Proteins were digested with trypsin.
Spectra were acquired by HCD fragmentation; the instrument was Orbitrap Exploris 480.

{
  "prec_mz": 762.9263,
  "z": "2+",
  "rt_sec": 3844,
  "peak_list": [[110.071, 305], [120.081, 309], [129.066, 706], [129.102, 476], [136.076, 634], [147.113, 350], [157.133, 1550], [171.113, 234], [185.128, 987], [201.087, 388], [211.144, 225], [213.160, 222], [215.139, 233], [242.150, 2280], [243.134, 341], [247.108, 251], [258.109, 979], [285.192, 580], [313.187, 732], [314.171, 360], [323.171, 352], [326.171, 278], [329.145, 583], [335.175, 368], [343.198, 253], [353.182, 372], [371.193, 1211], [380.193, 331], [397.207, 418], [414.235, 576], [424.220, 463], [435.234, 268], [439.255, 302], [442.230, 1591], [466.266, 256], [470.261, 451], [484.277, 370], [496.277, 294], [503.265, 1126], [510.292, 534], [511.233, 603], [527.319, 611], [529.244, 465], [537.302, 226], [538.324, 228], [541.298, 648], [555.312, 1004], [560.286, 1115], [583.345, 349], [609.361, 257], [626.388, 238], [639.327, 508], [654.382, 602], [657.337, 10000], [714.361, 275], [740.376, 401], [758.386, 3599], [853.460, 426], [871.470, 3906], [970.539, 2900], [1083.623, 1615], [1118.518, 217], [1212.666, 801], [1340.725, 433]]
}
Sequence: ALGAELVLTPGPAGMK
Certainty: 0.99
Error: -0.1 ppm
Bond coverage: 12 of 15
Measured neutral mass: 1523.838 Da
Order taken from the database: A1-L2, P12-A13, G14-M15
Identified fragments:
- 147.113: y1+
- 335.175: y3+
- 503.265: y5+
- 560.286: y6+
- 657.337: y7+
- 758.386: y8+
- 871.470: y9+
- 970.539: y10+
- 1083.623: y11+
- 1212.666: y12+
- 1340.725: y14+
- 185.128: b2+
- 242.150: b3+
- 313.187: b4+
- 442.230: b5+
- 555.312: b6+
- 654.382: b7+
- 129.102: y1-H2O+
- 740.376: y8-H2O+
- 853.460: y9-H2O+
- 424.220: b5-H2O+
- 537.302: b6-H2O+
- 157.133: a2+
- 285.192: a4+
- 414.235: a5+
- 527.319: a6+
- 626.388: a7+
- 129.066: internal-GA
- 171.113: internal-LG
- 201.087: internal-AE
- 213.160: internal-LV
- 215.139: internal-LT
- 243.134: internal-EL
- 258.109: internal-GAE
- 314.171: internal-AEL
- 323.171: internal-PGPA
- 353.182: internal-TPGP
- 371.193: internal-LGAE
- 380.193: internal-PGPAG
- 511.233: internal-PGPAGM